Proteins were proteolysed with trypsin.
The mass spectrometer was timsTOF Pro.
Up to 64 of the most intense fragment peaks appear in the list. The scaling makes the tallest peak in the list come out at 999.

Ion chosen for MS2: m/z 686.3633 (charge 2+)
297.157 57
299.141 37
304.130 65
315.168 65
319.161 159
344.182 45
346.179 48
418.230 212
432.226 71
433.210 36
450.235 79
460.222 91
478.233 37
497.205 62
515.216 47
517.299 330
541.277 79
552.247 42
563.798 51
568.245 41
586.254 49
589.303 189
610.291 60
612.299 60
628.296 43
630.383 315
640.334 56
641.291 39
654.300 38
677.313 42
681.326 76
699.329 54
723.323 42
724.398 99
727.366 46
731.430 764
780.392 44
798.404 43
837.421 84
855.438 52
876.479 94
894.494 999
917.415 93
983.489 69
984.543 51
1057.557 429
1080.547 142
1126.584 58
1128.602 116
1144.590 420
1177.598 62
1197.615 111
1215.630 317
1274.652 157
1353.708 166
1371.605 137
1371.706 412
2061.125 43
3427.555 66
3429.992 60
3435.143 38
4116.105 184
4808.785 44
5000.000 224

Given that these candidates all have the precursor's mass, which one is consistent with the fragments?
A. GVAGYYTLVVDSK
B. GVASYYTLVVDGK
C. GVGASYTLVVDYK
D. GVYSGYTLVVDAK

Option B, GVASYYTLVVDGK. The matched b and y ions number 2 for A, 12 for B, 1 for C and 1 for D.

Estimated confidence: 99%
Matched peaks:
y8: 894.494
y7: 731.430
y9: 1057.557
y10: 1144.590
y5: 517.299
y11: 1215.630
y6: 630.383
y4: 418.230
y3: 319.161
y11-H2O: 1197.615
y8-H2O: 876.479
b5-H2O: 460.222
b8-H2O: 837.421
a5: 450.235
b4: 315.168
y10-H2O: 1126.584
b4-H2O: 297.157
y10-H2O 2+: 563.798
int. SYYT: 515.216
b6: 641.291
b5: 478.233